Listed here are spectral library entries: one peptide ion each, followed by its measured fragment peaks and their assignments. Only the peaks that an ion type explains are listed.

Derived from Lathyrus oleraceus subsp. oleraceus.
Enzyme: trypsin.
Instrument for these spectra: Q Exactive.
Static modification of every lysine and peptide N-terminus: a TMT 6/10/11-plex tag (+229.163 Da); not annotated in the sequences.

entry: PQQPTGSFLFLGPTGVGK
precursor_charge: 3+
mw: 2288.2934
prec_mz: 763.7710
x: [120.081,171.113,230.170,238.118,256.129,376.275,433.297,455.281,532.366,555.345,583.340,589.387,690.435,781.440,787.487,820.450,838.461,844.509,897.500,907.483,925.494,957.594,1044.565,1054.550,1072.562,1157.650,1185.648,1332.712]
I: [90,13,68,14,11,23,100,29,24,23,89,52,29,26,48,12,16,46,11,66,55,9,24,14,59,11,37,11]
assignment: ["imm. F","LG internal","intact tag","PTG-H2O internal","PTG internal","y1","y2","b2","y3","a3","b3","y4","y5","b5","y6","b6-H2O","b6","y7","a7","b7-H2O","b7","y8","a8","b8-H2O","b8","a9","b9","b10"]
Probability: 99%

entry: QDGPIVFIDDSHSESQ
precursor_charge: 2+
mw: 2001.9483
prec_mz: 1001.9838
x: [110.072,120.081,147.076,197.103,207.088,217.082,225.098,230.170,234.108,330.233,358.228,427.157,456.229,473.256,530.277,587.242,627.331,712.419,740.414,811.486,839.482,958.558,986.554,1099.629,1312.671,1329.691,1416.725]
I: [100,15,6,9,6,6,29,39,8,12,22,5,6,86,31,8,16,49,80,18,93,6,37,6,5,21,16]
assignment: ["imm. H","imm. F","y1","SH-CO internal","SH-H2O internal","y2-NH3","SH internal","intact tag","y2","a1","b1","DSHS internal","b2-NH3","b2","b3","y5","b4","a5","b5","a6","b6","a7","b7","b8","b10-NH3","b10","b11"]
Probability: 99%

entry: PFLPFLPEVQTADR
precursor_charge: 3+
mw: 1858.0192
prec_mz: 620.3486
x: [120.081,175.119,199.108,227.103,230.170,273.120,326.171,446.297,462.231,474.291,559.380,573.261,587.375,590.289,684.427,689.357,803.502,818.401,831.496,915.453]
I: [27,26,19,27,36,5,6,21,10,64,28,6,100,10,9,26,25,17,31,40]
assignment: ["imm. F","y1","PE-CO internal","PE internal","intact tag","y2-NH3","PEV internal","a2","y4","b2","a3","y5-NH3","b3","y5","b4","y6","a5","y7","b5","y8"]
Probability: 99%

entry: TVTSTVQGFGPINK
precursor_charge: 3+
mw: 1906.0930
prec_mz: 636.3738
x: [120.081,155.081,183.149,186.087,211.144,228.134,230.170,303.223,331.218,376.275,402.291,430.286,473.292,490.319,531.334,590.371,600.355,603.403,618.365,691.418,700.455,701.403,719.413,757.476,790.488,800.471,818.482,946.542,961.568,1003.562]
I: [38,21,30,7,6,5,66,5,23,39,7,36,12,100,30,5,23,26,33,20,43,66,69,35,8,16,22,12,9,22]
assignment: ["imm. F","GP internal","PI-CO internal","QG internal","PI internal","VQ internal","intact tag","a1","b1","y1","a2","b2","y2-NH3","y2","b3","a4","b4-H2O","y3","b4","a5","y4","b5-H2O","b5","y5","a6","b6-H2O","b6","b7","y7","b8"]
Probability: 99%

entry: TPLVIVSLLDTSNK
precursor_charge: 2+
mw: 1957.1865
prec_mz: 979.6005
x: [230.170,303.223,331.218,376.276,400.276,513.360,541.355,612.427,640.423,678.399,753.509,793.423]
I: [100,20,49,22,8,9,24,11,22,15,11,9]
assignment: ["intact tag","a1","b1","y1","a2","a3","b3","a4","b4","y4","b5","y5"]
Probability: 99%